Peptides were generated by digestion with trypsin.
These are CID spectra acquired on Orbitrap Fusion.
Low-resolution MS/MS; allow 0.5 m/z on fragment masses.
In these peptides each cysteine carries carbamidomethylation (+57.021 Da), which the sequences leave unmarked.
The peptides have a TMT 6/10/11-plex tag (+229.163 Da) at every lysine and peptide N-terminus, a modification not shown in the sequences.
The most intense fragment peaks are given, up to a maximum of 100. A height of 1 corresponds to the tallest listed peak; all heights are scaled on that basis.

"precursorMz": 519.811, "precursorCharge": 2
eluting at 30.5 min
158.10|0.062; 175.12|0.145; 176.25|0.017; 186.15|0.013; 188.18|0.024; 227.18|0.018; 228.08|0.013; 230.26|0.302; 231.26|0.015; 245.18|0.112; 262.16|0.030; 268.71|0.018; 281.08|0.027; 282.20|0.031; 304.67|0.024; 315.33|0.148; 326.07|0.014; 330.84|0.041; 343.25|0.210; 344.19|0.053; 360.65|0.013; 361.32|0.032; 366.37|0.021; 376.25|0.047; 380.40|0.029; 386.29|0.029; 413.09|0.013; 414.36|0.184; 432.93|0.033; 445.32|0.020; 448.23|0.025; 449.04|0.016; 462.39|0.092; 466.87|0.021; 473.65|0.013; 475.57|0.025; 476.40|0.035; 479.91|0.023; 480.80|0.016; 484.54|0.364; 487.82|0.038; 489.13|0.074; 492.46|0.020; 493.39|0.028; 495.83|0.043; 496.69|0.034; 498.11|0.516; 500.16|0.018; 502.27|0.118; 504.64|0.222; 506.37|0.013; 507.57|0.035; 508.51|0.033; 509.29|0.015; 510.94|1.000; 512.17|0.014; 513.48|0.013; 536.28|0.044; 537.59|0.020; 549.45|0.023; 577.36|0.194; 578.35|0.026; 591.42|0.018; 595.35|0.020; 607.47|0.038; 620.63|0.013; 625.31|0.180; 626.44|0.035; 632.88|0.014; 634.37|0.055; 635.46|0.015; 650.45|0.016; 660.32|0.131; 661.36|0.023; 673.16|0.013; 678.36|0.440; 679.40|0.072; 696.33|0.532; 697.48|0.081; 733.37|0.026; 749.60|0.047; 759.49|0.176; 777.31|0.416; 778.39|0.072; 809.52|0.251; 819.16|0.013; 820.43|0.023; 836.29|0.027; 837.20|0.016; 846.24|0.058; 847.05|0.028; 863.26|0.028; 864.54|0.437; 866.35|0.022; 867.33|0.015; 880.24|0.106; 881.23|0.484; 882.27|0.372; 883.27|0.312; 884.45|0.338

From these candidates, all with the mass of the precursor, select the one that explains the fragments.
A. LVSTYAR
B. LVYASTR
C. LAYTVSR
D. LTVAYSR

LAYTVSR, choice C. The b and y ion matches total 4 for A, 4 for B, 13 for C and 8 for D.

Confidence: 0.99
Ions assigned: 158.10 is y1-NH3, 175.12 is y1, 245.18 is y2-NH3, 262.16 is y2, 315.33 is a1, 343.25 is b1, 361.32 is y3, 386.29 is a2, 414.36 is b2, 445.32 is y4-NH3, 462.39 is y4, 510.94 is precursor-H2O^2, 549.45 is a3, 577.36 is b3, 578.35 is b3 M+1, 625.31 is y5, 626.44 is y5 M+1, 660.32 is b4-H2O, 661.36 is b4-H2O M+1, 678.36 is b4, 696.33 is y6, 697.48 is y6 M+1, 759.49 is b5-H2O, 864.54 is b6